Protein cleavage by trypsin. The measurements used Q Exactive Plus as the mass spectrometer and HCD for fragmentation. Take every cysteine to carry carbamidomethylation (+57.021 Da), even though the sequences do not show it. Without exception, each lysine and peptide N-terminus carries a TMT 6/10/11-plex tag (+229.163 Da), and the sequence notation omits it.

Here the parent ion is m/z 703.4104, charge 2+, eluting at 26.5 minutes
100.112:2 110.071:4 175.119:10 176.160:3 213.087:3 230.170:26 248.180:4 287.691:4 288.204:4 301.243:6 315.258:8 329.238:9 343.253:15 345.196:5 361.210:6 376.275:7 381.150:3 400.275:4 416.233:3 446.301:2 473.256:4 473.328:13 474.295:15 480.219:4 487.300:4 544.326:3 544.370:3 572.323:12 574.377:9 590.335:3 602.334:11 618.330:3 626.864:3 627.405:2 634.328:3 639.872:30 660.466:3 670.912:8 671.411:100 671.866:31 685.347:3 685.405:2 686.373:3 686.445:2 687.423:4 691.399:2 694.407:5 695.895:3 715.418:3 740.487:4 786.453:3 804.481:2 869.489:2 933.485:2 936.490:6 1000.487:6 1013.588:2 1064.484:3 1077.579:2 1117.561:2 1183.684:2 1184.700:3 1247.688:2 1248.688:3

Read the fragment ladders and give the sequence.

The precursor has m/z 703.4104 and charge 2+, which gives a neutral mass of 1404.806 Da.

The y ions, taken from the C-terminus, build up from water plus a proton (19.018):
y1 376.275: +357.257 = K(+229.16)
y2 473.328: +97.053 = P
y3 544.370: +71.042 = A
y4 691.399: +147.029 = M(+15.99)
y5 804.481: +113.082 = L/I
y? 1077.579: +273.098 = possibly C(+57.02) + L/I, or S + W
The gap from the last y ion to the whole peptide (MH+) is 328.23, which corresponds to V with the terminal +229.16

Reading from the N-terminal end, the b series starts at a proton (1.007):
b1 329.238: +328.231 = V with the terminal +229.16
b2 400.275: +71.037 = A
b4 602.334: +202.059 = possibly A + M, or D + S
b5 715.418: +113.084 = L/I
b7 933.485: +218.067 = possibly A + M(+15.99), or M + S
From the end of the b ladder to the whole peptide (MH+, less water): 454.32 = possibly K(+229.16) + P

Reading, N- to C-terminus: VA(202.059 Da)LM[Oxidation]APK (unresolved stretches are given as masses). I and L are not distinguished.

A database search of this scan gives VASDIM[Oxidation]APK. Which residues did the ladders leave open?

202.059 Da is SD, whose residues add up to 202.059.
Total: 1404.805 Da calculated, 1404.806 Da from the precursor.

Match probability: 0.99
Annotation: intact tag at 230.170 | a1 at 301.243 | b1 at 329.238 | y1 at 376.275 | b2 at 400.275 | y2 at 473.328 | y3 at 544.370 | b4 at 602.334 | y4-CH4SO at 627.405 | parent-CH4SO++ at 671.411 | a5 at 687.423 | y4 at 691.399 | parent-H2O++ at 694.407 | b5 at 715.418 | y5-CH4SO at 740.487 | y5 at 804.481 | b7-CH4SO at 869.489 | b7 at 933.485 | y8 at 1077.579